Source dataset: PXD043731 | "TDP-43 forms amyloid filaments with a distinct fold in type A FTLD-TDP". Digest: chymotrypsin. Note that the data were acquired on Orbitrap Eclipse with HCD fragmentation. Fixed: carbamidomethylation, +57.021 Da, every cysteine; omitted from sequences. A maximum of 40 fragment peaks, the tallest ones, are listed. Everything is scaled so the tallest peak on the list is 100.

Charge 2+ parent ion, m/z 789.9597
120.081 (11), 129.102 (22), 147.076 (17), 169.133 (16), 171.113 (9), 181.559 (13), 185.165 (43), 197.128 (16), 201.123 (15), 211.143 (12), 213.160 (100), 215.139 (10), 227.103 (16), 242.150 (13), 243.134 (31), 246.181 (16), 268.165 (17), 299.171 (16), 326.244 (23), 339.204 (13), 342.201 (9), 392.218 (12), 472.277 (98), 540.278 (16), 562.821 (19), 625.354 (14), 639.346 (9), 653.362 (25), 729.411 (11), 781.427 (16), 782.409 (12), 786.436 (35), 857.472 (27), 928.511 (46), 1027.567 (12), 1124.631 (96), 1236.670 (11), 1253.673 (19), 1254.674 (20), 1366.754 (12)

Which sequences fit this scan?
VLIEPVAAGSGIPEVK
Match confidence: confident

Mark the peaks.
129.102: y1-H2O, 169.133: PV-CO internal, 171.113: VA internal, 185.165: a2, 197.128: PV internal, 211.143: IP internal, 213.160: b2, 215.139: IE-CO internal, 227.103: EP internal, 242.150: VAA internal, 243.134: IE internal, 246.181: y2, 268.165: PVA internal, 299.171: VAAG internal, 326.244: b3, 339.204: PVAA internal, 472.277: y4, 562.821: y12++, 625.354: y6-NH3, 729.411: y7, 786.436: y8, 857.472: y9, 928.511: y10, 1124.631: y12, 1253.673: y13, 1254.674: y13 isotope, 1366.754: y14

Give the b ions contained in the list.
b2 and b3.